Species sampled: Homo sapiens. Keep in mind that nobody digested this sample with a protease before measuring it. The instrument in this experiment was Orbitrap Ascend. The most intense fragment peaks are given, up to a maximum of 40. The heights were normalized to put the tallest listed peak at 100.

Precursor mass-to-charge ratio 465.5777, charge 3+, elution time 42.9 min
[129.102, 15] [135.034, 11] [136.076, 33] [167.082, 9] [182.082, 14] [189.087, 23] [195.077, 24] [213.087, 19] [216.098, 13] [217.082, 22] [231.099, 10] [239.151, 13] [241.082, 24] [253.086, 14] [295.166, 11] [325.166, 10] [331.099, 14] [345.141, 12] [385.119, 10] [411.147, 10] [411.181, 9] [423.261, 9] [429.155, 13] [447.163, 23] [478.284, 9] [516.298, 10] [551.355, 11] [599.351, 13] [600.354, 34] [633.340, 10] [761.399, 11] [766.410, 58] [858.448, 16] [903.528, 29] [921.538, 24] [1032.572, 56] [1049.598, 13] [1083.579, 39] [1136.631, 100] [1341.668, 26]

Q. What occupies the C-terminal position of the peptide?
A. It is tyrosine (Y).

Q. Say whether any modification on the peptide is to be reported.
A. No, there is none to report.

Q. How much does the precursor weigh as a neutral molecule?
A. Evaluating 3 × (m/z − 1.00728) gives 1393.711 Da.

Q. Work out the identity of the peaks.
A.
1136.631 → y9
1032.572 → y8-NH3
136.076 → immonium Y
903.528 → y7-H2O
241.082 → b2-H2O
921.538 → y7
189.087 → internal ES-CO
217.082 → internal ES
182.082 → y1
1049.598 → y8
216.098 → internal SQ
345.141 → internal ESQ
551.355 → y4
295.166 → y2
231.099 → a2
633.340 → y10++
516.298 → y8-H2O++
423.261 → y3

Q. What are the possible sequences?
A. EESQEIQKKLY (confidence 99%)

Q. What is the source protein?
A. Rho-associated protein kinase 2 (ROCK2, O75116), residues 440 to 450.

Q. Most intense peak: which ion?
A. m/z 1136.631 is labelled y9, which refers to the last 9 residues (SQEIQKKLY), charge 1+.